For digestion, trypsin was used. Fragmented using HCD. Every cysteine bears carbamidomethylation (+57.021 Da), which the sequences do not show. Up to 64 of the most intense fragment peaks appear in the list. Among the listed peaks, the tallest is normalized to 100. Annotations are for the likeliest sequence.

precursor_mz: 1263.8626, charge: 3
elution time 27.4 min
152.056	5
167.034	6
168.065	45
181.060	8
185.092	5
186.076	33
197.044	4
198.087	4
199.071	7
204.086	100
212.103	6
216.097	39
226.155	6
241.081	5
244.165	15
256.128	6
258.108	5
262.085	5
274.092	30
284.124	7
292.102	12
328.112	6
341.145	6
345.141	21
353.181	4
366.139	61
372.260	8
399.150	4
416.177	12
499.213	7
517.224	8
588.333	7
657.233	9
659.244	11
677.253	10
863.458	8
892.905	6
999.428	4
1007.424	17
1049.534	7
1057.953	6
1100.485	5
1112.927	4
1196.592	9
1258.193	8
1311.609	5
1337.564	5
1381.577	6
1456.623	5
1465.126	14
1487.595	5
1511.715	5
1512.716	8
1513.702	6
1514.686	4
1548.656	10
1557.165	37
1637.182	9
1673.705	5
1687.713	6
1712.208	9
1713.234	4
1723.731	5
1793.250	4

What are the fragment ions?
{"244.165": "y(2) +PK", "372.260": "y(3) +K", "588.333": "y(5) +SE", "863.458": "y(7) +FQ", "1049.534": "y(9) +GE", "1196.592": "y(10) +F", "1311.609": "y(11) +D", "1673.705": "y(14) +CSD", "1007.424": "y(17)^2 +PNE", "1057.953": "y(18)^2 +T", "1337.564": "y(24)^2", "1465.126": "y(27)^2 +PAS", "1557.165": "y(29)^2 +PS", "1637.182": "y(30)^2 +C", "1687.713": "y(31)^2 +T", "216.097": "b(2) +SQ", "345.141": "b(3) +E", "416.177": "b(4) +A", "517.224": "b(5) +T", "677.253": "b(6) +C", "226.155": "y(2)-H2O", "1456.623": "y(27)-NH3^2", "1548.656": "y(29)-NH3^2", "198.087": "b(2)-H2O", "199.071": "b(2)-NH3", "328.112": "b(3)-NH3", "399.150": "b(4)-NH3", "499.213": "b(5)-H2O", "659.244": "b(6)-H2O", "1258.193": "p-NH3^3", "185.092": "PS internal", "212.103": "PN internal", "256.128": "SPA internal", "258.108": "QE internal", "262.085": "TC internal", "341.145": "PNE internal", "353.181": "PSPA internal"}

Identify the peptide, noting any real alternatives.
SQEATCPSPASSGASQETPNECSDDFGEFQSEKPK (prob. 99%)

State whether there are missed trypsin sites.
Missed sites: 0.

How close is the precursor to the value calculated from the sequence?
The error is -0.8 ppm relative to the theoretical m/z of 1263.8636.